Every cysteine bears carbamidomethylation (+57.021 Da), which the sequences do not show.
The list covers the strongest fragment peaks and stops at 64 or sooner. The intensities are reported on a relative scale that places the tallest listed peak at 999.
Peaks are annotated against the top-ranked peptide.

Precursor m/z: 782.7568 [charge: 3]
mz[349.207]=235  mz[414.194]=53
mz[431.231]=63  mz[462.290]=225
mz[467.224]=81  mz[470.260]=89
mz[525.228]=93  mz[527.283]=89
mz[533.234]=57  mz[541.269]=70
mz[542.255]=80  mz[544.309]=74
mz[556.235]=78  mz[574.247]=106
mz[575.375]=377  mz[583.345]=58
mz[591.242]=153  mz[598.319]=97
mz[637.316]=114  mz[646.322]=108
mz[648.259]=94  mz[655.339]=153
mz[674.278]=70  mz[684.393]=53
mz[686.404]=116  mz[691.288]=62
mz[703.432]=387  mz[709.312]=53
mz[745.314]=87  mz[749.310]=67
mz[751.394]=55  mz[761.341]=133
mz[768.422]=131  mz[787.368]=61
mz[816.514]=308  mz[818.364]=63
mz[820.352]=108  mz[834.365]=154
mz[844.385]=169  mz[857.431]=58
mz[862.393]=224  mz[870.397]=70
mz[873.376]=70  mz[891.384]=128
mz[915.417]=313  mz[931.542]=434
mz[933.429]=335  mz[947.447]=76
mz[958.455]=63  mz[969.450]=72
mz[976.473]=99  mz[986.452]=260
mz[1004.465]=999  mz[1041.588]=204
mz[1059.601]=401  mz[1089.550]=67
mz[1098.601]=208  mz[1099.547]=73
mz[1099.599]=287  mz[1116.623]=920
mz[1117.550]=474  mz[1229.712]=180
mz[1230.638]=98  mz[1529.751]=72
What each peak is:
349.207 y3
431.231 b4
462.290 y4
470.260 internal DLQL
575.375 y5
591.242 internal PYSQD
646.322 b6
686.404 y6-NH3
703.432 y6
761.341 b7
816.514 y7
844.385 b8-H2O
862.393 b8
915.417 b9-H2O
931.542 y8
933.429 b9
976.473 a10
986.452 b10-H2O
1004.465 b10
1041.588 y9-H2O
1059.601 y9
1089.550 a11
1098.601 y10-H2O
1099.547 b11-H2O
1099.599 y10-NH3
1116.623 y10
1117.550 b11
1229.712 y11
1230.638 b12
Possible identities:
1. LGPYSQDTAALLGQDLQLLTTK 0.99
Monoisotopic mass: 2345.2478 Da
Error: +0.3 ppm
Matched intensity: 73%
Cleavages seen: 15 of 21

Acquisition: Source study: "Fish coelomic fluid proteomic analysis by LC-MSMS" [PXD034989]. Proteins were proteolysed with trypsin. These spectra were measured on timsTOF Pro.